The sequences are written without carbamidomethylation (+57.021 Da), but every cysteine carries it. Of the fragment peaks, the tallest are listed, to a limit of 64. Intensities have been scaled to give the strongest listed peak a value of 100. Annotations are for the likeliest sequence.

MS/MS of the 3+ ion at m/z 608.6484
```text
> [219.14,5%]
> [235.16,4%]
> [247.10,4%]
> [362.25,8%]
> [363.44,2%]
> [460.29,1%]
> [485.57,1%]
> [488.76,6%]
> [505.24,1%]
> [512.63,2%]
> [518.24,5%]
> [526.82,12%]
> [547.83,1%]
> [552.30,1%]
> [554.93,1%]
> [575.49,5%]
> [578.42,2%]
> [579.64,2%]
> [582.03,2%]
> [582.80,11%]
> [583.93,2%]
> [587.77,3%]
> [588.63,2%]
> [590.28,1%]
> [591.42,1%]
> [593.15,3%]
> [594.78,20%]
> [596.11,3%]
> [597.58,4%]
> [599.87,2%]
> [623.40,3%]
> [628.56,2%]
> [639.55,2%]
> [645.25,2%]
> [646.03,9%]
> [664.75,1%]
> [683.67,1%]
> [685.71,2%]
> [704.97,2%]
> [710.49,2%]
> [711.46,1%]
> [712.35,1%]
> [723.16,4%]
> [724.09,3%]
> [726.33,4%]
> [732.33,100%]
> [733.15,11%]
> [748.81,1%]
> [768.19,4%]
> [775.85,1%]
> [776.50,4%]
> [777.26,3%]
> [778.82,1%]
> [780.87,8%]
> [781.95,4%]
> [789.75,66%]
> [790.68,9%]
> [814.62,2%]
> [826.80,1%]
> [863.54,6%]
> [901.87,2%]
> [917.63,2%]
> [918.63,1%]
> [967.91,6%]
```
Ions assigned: y5 at 623.40; y13++ at 732.33; y14++ at 789.75; b2 at 247.10; b3 at 362.25; b6 at 645.25; b3 M+1 at 363.44
Peptide call: VFDPEGKGSLK(carb)ADYVR [possible]; or VFDPEGK(carb)GSLKADYVR [unlikely]
The fragments leave the site open.
Species: Mus musculus | Measured neutral mass: 1822.923 Da

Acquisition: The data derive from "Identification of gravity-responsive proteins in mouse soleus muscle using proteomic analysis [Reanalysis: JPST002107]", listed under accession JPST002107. This sample is of Mus musculus origin. Sample conditions: strain: C57BL/6J; material: soleus muscle; treatment: hindlimb unloading. Proteins were digested with trypsin. Instrument used: LTQ Orbitrap Elite. Fragment tolerance: 0.5 m/z.